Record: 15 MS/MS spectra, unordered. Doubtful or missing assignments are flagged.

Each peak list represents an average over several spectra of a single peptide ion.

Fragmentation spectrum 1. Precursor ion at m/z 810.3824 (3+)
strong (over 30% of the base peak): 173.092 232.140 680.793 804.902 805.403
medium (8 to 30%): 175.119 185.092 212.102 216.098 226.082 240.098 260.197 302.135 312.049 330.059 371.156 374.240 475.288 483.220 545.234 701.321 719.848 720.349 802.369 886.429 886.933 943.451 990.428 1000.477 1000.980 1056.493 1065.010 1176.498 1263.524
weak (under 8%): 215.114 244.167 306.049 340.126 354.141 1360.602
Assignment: TAEQNNYGIGNGDRAETYTGGLK, probability 90%
Modifications: none | Formula: C101H157N31O39 | Calculated monoisotopic mass: 2428.1255 Da | Share of listed intensity explained: 41%
Peak labels:
- y2, 260.20
- y4, 374.24
- y5, 475.29
- y14 2+, 719.85
- y16 2+, 804.90
- y17 2+, 886.43
- y18 2+, 943.45
- y19 2+, 1000.48
- b2, 173.09
- b3, 302.14
- TGG internal, 216.10
- y14 2+ M+1, 720.35
- y16 2+ M+1, 805.40
- y17 2+ M+1, 886.93
- y19 2+ M+1, 1000.98

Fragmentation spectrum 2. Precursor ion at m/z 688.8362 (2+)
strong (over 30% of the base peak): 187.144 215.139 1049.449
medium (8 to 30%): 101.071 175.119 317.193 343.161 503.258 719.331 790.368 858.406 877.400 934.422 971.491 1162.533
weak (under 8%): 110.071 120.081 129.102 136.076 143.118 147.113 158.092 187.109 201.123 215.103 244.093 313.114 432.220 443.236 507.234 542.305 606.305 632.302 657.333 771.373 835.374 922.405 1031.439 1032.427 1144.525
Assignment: TIIN[Deamidated]GSASEADAAR, probability 99%
Modifications: deamidation on N4 | Formula: C55H93N17O24 | Calculated monoisotopic mass: 1375.6579 Da | Share of listed intensity explained: 69%
Peak labels:
- y1, 175.12
- y3, 317.19
- y4, 432.22
- y5, 503.26
- y6, 632.30
- y7, 719.33
- y8, 790.37
- y9, 877.40
- y10, 934.42
- y11, 1049.45
- y12, 1162.53
- b2, 215.14
- y1-NH3, 158.09
- y11-H2O, 1031.44
- y11-NH3, 1032.43
- y12-H2O, 1144.53
- a2, 187.14

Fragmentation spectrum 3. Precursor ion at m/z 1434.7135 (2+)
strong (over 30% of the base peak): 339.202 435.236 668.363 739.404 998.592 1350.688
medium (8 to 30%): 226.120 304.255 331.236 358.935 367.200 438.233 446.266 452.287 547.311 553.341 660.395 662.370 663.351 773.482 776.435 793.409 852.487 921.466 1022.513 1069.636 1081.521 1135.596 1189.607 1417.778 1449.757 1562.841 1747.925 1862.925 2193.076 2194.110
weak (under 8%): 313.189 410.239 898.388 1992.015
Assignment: TLFSNLSDQDGGAIVSQLTQMNIPYR, probability 90%
Modifications: none | Formula: C124H198N34O42S | Calculated monoisotopic mass: 2867.4124 Da | Share of listed intensity explained: 29%
Peak labels:
- y3, 435.24
- y5, 662.37
- y6, 793.41
- y7, 921.47
- y8, 1022.51
- y9, 1135.60
- y11, 1350.69
- y12, 1449.76
- y13, 1562.84
- y16, 1747.93
- y20, 2193.08
- y20 M+1, 2194.11

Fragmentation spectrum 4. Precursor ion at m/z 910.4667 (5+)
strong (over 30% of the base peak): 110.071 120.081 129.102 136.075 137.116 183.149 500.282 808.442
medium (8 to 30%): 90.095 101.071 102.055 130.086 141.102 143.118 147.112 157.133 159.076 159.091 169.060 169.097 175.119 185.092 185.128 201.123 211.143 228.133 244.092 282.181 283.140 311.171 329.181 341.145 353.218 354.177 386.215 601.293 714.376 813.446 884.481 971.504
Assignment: SREKPTFLVAN[Deamidated]KTDGLDPDQAVVDFYSLGLGEIYPIAASHGR, probability 60%
Peak labels:
- y1, 175.12
- y8, 808.44
- y9, 971.50
- GLG internal, 228.13
- PIA internal, 282.18
- PDQ internal, 341.15
- PIAA internal, 353.22
- immonium Q, 101.07
- immonium E, 102.06
- immonium H, 110.07
- immonium F, 120.08
- immonium Y, 136.08

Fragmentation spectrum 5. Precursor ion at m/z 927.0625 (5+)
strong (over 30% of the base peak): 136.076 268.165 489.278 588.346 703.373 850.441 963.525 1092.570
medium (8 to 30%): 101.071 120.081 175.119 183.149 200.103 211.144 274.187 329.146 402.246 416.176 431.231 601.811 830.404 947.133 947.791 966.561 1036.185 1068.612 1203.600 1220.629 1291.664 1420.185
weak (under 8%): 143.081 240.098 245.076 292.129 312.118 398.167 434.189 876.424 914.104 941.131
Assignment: SSTGTGGGQEQTITSTWTTLAHHGMVIVPIGYAAQELFDVSQVR, probability 90%
Modifications: none | Formula: C202H316N56O67S | Calculated monoisotopic mass: 4630.2762 Da | Share of listed intensity explained: 89%
Peak labels:
- y1, 175.12
- y2, 274.19
- y3, 402.25
- y4, 489.28
- y5, 588.35
- y6, 703.37
- y7, 850.44
- y8, 963.53
- y9, 1092.57
- y10, 1220.63
- y11, 1291.66
- b5, 434.19
- b27 3+, 914.10
- b28 2+, 1420.19
- b28 3+, 947.13
- b31 3+, 1036.19
- y10-NH3, 1203.60
- y10-H2O 2+, 601.81
- b5-H2O, 416.18
- AA internal, 143.08
- PI-CO internal, 183.15
- AQ internal, 200.10
- PI internal, 211.14
- PIG internal, 268.17
- GYA internal, 292.13
- AQE internal, 329.15
- PIGY internal, 431.23
- immonium Q, 101.07
- immonium F, 120.08
- immonium Y, 136.08

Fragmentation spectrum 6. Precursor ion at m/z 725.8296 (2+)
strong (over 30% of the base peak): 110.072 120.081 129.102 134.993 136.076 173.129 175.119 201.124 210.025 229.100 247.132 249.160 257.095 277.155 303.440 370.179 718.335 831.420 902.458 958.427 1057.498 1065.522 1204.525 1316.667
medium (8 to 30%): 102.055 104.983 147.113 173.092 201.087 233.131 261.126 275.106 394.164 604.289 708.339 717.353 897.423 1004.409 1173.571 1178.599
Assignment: TVNFHTEEVM[Oxidation]LD, probability 90%
Modifications: oxidation on M10 | Formula: C62H95N15O23S | Calculated monoisotopic mass: 1449.6446 Da | Share of listed intensity explained: 26%
Peak labels:
- y2, 247.13
- y3, 394.16
- b2, 201.12
- b8, 958.43
- b9, 1057.50
- b10, 1204.53
- a2, 173.13
- immonium E, 102.06
- immonium H, 110.07
- immonium F, 120.08

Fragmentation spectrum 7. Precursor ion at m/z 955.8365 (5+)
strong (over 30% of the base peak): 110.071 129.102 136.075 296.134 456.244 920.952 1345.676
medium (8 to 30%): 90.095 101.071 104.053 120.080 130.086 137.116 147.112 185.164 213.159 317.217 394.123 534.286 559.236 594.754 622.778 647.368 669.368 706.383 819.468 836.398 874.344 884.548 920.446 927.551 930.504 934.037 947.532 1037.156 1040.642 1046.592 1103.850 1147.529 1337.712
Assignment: TGHWDNYKDAMFTTSSENREYC[Carbamidomethyl]IKPMN[Deamidated]C[Carbamidomethyl]PGHVQIFNQGLK, probability 55%; or TGHWDNYKDAMFTTSSEN[Deamidated]REYC[Carbamidomethyl]IKPMNC[Carbamidomethyl]PGHVQIFNQGLK, probability 30%
These differ only in where the modification sits.
Peak labels for the leading candidate:
- y1, 147.11
- y3, 317.22
- y6, 706.38
- y7, 819.47
- y8, 947.53
- y9, 1046.59
- y12 2+, 669.37
- y28 3+, 1103.85
- b3, 296.13
- b7, 874.34
- b9 2+, 559.24
- b10 2+, 594.75
- y1-H2O, 129.10
- y1-NH3, 130.09
- y8-NH3, 930.50
- immonium Q, 101.07
- immonium M, 104.05
- immonium H, 110.07
- immonium F, 120.08
- immonium Y, 136.08

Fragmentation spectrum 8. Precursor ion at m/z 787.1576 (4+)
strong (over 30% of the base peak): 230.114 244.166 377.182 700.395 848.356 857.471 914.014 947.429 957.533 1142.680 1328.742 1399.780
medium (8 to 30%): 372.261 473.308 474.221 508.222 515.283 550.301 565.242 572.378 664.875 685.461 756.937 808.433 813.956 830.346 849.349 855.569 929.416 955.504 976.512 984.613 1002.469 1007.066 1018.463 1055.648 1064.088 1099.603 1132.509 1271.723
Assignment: TQFMGPEGVAN[Deamidated]VSLSNIAGESAEGLLVTKPK, probability 99%
Modifications: deamidation on N11 | Formula: C137H225N35O47S | Calculated monoisotopic mass: 3144.6013 Da | Share of listed intensity explained: 85%
Peak labels:
- y2, 244.17
- y3, 372.26
- y4, 473.31
- y5, 572.38
- y6, 685.46
- y8, 855.57
- y9, 984.61
- y10, 1055.65
- y11, 1142.68
- y12, 1271.72
- y13, 1328.74
- y13 2+, 664.88
- y14, 1399.78
- y14 2+, 700.40
- y15 2+, 756.94
- y16 2+, 813.96
- y17 2+, 857.47
- y18 2+, 914.01
- y19 2+, 957.53
- y20 2+, 1007.07
- b2, 230.11
- b3, 377.18
- b4, 508.22
- b5, 565.24
- b8, 848.36
- b9, 947.43
- b10, 1018.46
- b8-H2O, 830.35
- b9-H2O, 929.42
- b8 M+1, 849.35

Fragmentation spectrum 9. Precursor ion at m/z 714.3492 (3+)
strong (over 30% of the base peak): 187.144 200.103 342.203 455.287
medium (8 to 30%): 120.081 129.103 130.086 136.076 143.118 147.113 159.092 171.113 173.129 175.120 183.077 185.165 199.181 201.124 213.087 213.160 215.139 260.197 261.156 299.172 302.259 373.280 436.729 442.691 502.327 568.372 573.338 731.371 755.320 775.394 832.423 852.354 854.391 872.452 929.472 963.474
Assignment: TLPDAFMHAN[Deamidated]IGPSDSPITR, probability 90%
Modifications: deamidation on N10 | Formula: C93H145N25O31S | Calculated monoisotopic mass: 2140.0259 Da | Share of listed intensity explained: 31%
Peak labels:
- y1, 175.12
- y5, 573.34
- y7, 775.39
- y8, 872.45
- y8 2+, 436.73
- y9, 929.47
- b2, 215.14
- a2, 187.14
- immonium F, 120.08

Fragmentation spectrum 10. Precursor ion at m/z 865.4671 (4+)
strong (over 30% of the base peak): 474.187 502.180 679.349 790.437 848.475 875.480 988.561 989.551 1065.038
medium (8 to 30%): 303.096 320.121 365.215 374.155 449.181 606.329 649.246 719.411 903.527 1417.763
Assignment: TAANLHAPVIIAGTPGTFTHAGTENLLALVSAMAK, probability 90%
Modifications: none | Formula: C154H252N42O46S | Calculated monoisotopic mass: 3457.8392 Da | Share of listed intensity explained: 58%
Peak labels:
- y6, 606.33
- y7, 719.41
- y8, 790.44
- y9, 903.53
- y14, 1417.76
- y21 2+, 1065.04
- b7, 679.35
- b9, 875.48
- b10, 988.56
- b10 M+1, 989.55

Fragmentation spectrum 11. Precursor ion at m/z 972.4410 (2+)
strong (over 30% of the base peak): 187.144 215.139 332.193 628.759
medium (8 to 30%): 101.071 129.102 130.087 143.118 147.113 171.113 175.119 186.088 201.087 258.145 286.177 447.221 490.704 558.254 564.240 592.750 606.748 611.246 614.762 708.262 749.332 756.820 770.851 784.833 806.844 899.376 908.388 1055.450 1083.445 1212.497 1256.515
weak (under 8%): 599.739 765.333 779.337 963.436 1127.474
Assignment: TLAEGQNVEFEIQDGQK with a potassium ion in place of a proton (+37.956 Da); the site is not settled, probability 99%
Peak labels:
- y1, 147.11
- y3, 332.19
- y4, 447.22
- y13 2+, 765.33
- b2, 215.14
- b3, 286.18
- b10, 1127.47
- b11, 1256.52
- y1-H2O, 129.10
- y1-NH3, 130.09
- y2-NH3, 258.15
- y5-NH3, 558.25
- y13-NH3 2+, 756.82
- a2, 187.14
- prec-H2O 2+, 963.44
- GQ internal, 186.09
- AE internal, 201.09
- immonium Q, 101.07

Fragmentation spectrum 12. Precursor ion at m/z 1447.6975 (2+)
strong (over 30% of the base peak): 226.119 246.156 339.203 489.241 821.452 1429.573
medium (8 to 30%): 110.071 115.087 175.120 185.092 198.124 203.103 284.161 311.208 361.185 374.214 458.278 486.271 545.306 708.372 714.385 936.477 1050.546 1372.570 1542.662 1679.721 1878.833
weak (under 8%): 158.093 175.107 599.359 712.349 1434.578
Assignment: TTVPQIFIDAQHIGGC[Hex]DDLYALDAR, probability 90%
Modifications: a hexose on C16 | Formula: C126H196N32O44S | Calculated monoisotopic mass: 2893.3804 Da | Share of listed intensity explained: 54%
Peak labels:
- y1, 175.12
- y2, 246.16
- y3, 361.19
- y5, 545.31
- y6, 708.37
- y7, 821.45
- y8, 936.48
- b2, 203.10
- y1-NH3, 158.09
- b2-H2O, 185.09
- b3-H2O, 284.16
- a2, 175.11
- PQI internal, 339.20
- PQIF internal, 486.27
- PQIFI internal, 599.36
- PQIFID internal, 714.39
- immonium H, 110.07

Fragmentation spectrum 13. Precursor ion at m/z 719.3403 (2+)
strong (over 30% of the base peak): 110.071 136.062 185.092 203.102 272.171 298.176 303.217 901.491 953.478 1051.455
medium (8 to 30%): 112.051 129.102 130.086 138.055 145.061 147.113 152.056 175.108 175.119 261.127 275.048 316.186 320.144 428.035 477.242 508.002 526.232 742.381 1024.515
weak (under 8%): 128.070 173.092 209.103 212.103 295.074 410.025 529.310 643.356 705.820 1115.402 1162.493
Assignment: TTLAPNTQTAS[Phospho]PR, probability 80%; or TTLAPNT[Phospho]QTASPR, probability 10%; or TTLAPNTQT[Phospho]ASPR, probability 10%
These differ only in where the modification sits.
Peak labels for the leading candidate:
- y1, 175.12
- y2, 272.17
- y9, 1051.46
- y9 2+, 526.23
- b2, 203.10
- b3, 316.19
- y7-H3PO4, 742.38
- y9-H3PO4, 953.48
- y9-H3PO4 2+, 477.24
- y10-H3PO4, 1024.52
- b2-H2O, 185.09
- b3-H2O, 298.18
- a2, 175.11
- TA internal, 173.09
- PN internal, 212.10

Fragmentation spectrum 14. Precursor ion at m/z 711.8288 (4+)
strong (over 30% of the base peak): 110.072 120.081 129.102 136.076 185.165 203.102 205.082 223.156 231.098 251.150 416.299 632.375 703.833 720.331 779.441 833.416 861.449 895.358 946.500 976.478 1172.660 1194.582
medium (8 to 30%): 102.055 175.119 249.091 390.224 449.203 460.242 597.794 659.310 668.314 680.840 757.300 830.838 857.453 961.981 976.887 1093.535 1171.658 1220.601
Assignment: SSFHAYGREM[Oxidation]DSEFEYLFTDLRK, probability 90%
Modifications: oxidation on M10 | Formula: C127H182N32O41S | Calculated monoisotopic mass: 2843.2861 Da | Share of listed intensity explained: 40%
Peak labels:
- y3, 416.30
- y5, 632.38
- y6, 779.44
- y6 2+, 390.22
- y21 4+, 668.31
- b13 2+, 757.30
- b14 2+, 830.84
- b15 2+, 895.36
- b16 2+, 976.89
- y1-H2O, 129.10
- immonium E, 102.06
- immonium H, 110.07
- immonium F, 120.08
- immonium Y, 136.08

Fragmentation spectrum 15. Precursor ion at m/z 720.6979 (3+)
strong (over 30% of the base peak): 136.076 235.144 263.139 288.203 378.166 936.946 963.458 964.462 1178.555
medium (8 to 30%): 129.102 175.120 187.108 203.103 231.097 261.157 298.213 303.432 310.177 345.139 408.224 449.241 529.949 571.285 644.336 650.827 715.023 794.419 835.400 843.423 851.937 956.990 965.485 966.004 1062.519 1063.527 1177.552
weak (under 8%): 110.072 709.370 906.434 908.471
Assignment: TENLDGIVAWSSRDRGDLR, probability 90%
Modifications: none | Formula: C90H146N30O32 | Calculated monoisotopic mass: 2159.0719 Da | Share of listed intensity explained: 30%
Peak labels:
- y1, 175.12
- y2, 288.20
- y12 2+, 709.37
- y14 2+, 794.42
- y15 2+, 851.94
- y16 2+, 908.47
- y17 2+, 965.49
- b2, 231.10
- b3, 345.14
- b17 2+, 936.95
- y11-H2O 2+, 650.83
- y15-NH3 2+, 843.42
- y17-NH3 2+, 956.99
- a2, 203.10
- prec-NH3 3+, 715.02

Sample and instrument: The sample comes from Escherichia coli. Fragmentation: HCD.